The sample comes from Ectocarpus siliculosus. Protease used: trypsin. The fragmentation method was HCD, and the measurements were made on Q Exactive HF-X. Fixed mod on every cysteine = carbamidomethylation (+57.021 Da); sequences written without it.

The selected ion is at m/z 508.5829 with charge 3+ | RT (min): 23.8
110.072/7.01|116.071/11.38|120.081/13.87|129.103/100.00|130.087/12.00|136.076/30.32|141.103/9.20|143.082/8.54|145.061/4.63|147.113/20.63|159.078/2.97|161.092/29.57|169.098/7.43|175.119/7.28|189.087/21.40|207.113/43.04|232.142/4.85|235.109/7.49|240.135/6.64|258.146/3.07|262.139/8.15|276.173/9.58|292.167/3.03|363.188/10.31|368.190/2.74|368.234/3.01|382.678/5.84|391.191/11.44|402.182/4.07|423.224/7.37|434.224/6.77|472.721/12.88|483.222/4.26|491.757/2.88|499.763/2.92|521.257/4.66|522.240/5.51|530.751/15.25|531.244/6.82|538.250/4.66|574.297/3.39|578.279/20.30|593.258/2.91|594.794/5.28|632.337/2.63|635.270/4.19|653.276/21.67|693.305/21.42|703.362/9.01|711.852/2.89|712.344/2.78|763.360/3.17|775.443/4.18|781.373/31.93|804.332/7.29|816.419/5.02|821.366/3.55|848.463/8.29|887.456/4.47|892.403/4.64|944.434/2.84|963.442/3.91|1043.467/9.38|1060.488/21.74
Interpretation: TSFKPAAQDGSATDK
Confidence: 99%
PTMs: none; Chemical formula: C64H102N18O25; Calculated monoisotopic mass: 1522.7264 Da; From protein: Uncharacterized protein (Esi_0018_0103, D7FNL2); Position in protein: 114-128; Residues whose order the peaks leave open: none
Assignments:
| m/z | ion |
|---|---|
| 120.081 | imm(F) |
| 129.103 | y1-H2O+ |
| 130.087 | y1-NH3+ |
| 147.113 | y1+ |
| 161.092 | a2+ |
| 189.087 | b2+ |
| 240.135 | int. PAA |
| 262.139 | y2+ |
| 363.188 | y3+ |
| 368.190 | int. PAAQ |
| 402.182 | y8-H2O++ |
| 434.224 | y4+ |
| 483.222 | int. PAAQD |
| 521.257 | y5+ |
| 522.240 | y11-NH3++ |
| 530.751 | y11++ |
| 578.279 | y6+ |
| 594.794 | y12++ |
| 632.337 | b6+ |
| 693.305 | y7+ |
| 711.852 | y14++ |
| 804.332 | y8-NH3+ |
| 821.366 | y8+ |
| 892.403 | y9+ |
| 963.442 | y10+ |
| 1043.467 | y11-NH3+ |
| 1060.488 | y11+ |